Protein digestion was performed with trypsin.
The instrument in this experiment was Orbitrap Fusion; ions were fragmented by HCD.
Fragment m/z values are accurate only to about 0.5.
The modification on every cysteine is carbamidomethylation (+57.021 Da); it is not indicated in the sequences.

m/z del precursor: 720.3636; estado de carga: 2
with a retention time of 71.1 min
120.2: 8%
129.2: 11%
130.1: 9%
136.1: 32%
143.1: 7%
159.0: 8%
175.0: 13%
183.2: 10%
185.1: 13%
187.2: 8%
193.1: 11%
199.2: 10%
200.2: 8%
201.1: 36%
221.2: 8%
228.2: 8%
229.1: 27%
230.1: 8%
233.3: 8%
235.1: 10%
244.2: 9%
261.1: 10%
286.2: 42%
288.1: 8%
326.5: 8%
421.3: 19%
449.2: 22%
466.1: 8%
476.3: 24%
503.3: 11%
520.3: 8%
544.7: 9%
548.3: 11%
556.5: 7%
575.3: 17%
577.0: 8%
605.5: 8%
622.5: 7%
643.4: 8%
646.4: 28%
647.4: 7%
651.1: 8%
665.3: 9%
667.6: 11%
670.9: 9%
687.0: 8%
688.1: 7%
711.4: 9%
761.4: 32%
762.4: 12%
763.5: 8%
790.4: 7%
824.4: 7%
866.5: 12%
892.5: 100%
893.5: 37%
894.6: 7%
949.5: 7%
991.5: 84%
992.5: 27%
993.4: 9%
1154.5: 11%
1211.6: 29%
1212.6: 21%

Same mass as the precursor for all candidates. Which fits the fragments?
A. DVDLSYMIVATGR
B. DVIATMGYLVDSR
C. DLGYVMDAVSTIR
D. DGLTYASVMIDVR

C - DLGYVMDAVSTIR. Count the b and y ions that match: 3 for A, 4 for B, 14 for C and 3 for D.

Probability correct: 99%
Annotation:
ion	m/z
y8	892.5
y9	991.5
b3	286.2
y8 isotope	893.5
a2	201.1
y7	761.4
imm Y	136.1
y11	1211.6
y6	646.4
y9 isotope	992.5
b2	229.1
y4	476.3
b4	449.2
y11 isotope	1212.6
a4	421.3
y5	575.3
y1	175.0
y7 isotope	762.4
y10	1154.5
b5	548.3
prec-H2O++	711.4
a5	520.3
y2	288.1
y6 isotope	647.4